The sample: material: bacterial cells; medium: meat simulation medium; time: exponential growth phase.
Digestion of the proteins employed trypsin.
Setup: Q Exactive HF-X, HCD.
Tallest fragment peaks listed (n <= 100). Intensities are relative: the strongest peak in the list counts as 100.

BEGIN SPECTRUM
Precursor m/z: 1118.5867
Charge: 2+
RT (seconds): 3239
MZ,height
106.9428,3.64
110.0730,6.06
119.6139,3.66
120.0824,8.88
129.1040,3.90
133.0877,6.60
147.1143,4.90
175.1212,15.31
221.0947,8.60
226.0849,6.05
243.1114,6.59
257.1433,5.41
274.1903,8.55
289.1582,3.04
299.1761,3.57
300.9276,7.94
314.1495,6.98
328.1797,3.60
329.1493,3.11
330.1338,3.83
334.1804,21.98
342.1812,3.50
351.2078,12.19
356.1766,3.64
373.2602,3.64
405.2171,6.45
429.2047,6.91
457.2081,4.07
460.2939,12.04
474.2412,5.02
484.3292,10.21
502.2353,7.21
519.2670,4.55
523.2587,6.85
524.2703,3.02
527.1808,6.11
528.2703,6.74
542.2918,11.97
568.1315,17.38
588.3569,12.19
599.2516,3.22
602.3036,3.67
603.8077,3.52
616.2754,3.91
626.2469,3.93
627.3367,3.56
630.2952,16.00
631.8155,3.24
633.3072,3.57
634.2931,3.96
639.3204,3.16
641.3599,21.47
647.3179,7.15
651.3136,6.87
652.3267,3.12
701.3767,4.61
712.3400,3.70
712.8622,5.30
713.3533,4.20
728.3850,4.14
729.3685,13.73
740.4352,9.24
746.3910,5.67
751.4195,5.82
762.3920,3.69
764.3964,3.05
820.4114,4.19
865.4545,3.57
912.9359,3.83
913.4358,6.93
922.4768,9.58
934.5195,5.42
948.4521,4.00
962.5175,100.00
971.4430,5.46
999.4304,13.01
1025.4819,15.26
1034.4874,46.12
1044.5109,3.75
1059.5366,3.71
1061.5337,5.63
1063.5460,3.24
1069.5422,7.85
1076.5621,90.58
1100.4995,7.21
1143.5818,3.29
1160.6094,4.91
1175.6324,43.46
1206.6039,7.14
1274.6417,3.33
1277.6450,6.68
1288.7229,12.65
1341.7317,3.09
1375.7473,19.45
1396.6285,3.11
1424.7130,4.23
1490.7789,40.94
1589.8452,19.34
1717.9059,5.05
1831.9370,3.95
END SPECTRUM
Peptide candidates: {"GYIANQVDSLVNPNYQSVVR": "very strong"}
Mods: none
Elemental formula: C98H154N28O32
Mass error: +13.6 ppm
Share of listed intensity explained: 57%
Bond coverage: 18 of 19
Protein match: ATP-binding cassette domain-containing protein (KII88_01770, A0AB35FXN7)
Protein positions: 290-309
Residues whose order the peaks leave open: G1-Y2
Peaks accounted for:
m/z 175.12: y1
m/z 221.09: b2
m/z 243.11: internal NQ
m/z 274.19: y2
m/z 299.18: internal IAN
m/z 314.15: internal ANQ
m/z 334.18: b3
m/z 342.18: internal NQV
m/z 373.26: y3
m/z 405.22: b4
m/z 457.21: internal NQVD
m/z 460.29: y4
m/z 502.24: b5-NH3
m/z 519.27: b5
m/z 588.36: y5
m/z 630.30: b6-NH3
m/z 647.32: b6
m/z 728.39: b7-H2O
m/z 729.37: b7-NH3
m/z 746.39: b7
m/z 751.42: y6
m/z 865.45: y7
m/z 948.45: b9
m/z 962.52: y8
m/z 1044.51: b10-NH3
m/z 1059.54: y9-NH3
m/z 1061.53: b10
m/z 1076.56: y9
m/z 1143.58: b11-NH3
m/z 1160.61: b11
m/z 1175.63: y10
m/z 1274.64: b12
m/z 1288.72: y11
m/z 1375.75: y12
m/z 1490.78: y13
m/z 1589.85: y14
m/z 1717.91: y15
m/z 1831.94: y16